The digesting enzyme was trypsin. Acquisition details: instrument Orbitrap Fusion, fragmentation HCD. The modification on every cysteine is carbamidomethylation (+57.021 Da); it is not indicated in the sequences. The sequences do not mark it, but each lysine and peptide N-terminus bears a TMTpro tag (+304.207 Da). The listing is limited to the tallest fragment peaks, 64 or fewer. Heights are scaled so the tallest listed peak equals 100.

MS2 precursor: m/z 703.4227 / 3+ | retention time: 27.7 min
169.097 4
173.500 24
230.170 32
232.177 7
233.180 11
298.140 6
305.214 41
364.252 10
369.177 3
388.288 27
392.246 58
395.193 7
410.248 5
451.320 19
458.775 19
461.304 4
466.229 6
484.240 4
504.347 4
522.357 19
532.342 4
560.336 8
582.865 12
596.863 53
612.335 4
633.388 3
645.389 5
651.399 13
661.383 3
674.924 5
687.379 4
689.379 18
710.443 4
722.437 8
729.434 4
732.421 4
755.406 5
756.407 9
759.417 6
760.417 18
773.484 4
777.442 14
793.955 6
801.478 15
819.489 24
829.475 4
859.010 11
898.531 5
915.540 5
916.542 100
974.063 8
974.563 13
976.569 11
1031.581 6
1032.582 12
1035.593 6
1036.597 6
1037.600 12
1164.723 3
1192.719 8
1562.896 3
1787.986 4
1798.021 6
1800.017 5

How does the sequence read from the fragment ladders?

Neutral precursor mass: 2107.246 Da, from m/z 703.4227 at charge 3+.

The y-ion series, read from the C-terminus, with a start of 19.018 (water plus a proton):
y1 451.320: +432.302 = K(+304.21)
y2 522.357: +71.037 = A
y3 651.399: +129.042 = E
y4 722.437: +71.038 = A
y5 819.489: +97.052 = P
y6 916.542: +97.053 = P
What remains between the final y ion and the whole peptide (MH+)? 1191.71 = residues left unassigned

b series, read from the N-terminus, beginning at a proton (1.007):
b1 392.246: +391.239 = S with the terminal +304.21
b3 560.336: +168.090 = perhaps A + P (order unknown)
b4 689.379: +129.043 = E
b5 760.417: +71.038 = A
b6 1192.719: +432.302 = K(+304.21)

The steps fix S<gap 168.090>EAKPPAEAK, where a mass stands for residues that they leave open.

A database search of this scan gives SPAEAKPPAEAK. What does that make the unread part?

Gap 168.090 -> PA (168.090)
Calculated mass 2107.246 Da; observed 2107.246 Da.

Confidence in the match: confident, 99%
What each peak is: int(PA) (169.097), int(PAE) (298.140), whole tag (305.214), a(1) (364.252), int(PAEA) (369.177), b(1) (392.246), int(PPAE) (395.193), y(5)²⁺ (410.248), y(1) (451.320), y(6)²⁺ (458.775), a(2) (461.304), int(PPAEA) (466.229), y(2)-H2O (504.347), y(2) (522.357), a(3) (532.342), b(3) (560.336), b(6)²⁺ (596.863), y(3)-H2O (633.388), b(7)²⁺ (645.389), y(3) (651.399), a(4) (661.383), y(7)²⁺ (674.924), b(4) (689.379), y(8)²⁺ (710.443), y(4) (722.437), b(9)²⁺ (729.434), a(5) (732.421), b(5) (760.417), b(10)²⁺ (793.955), y(5)-H2O (801.478), y(5) (819.489), b(11)²⁺ (829.475), y(11)²⁺ (859.010), y(6)-H2O (898.531), y(6) (916.542), a(6) (1164.723), b(6) (1192.719)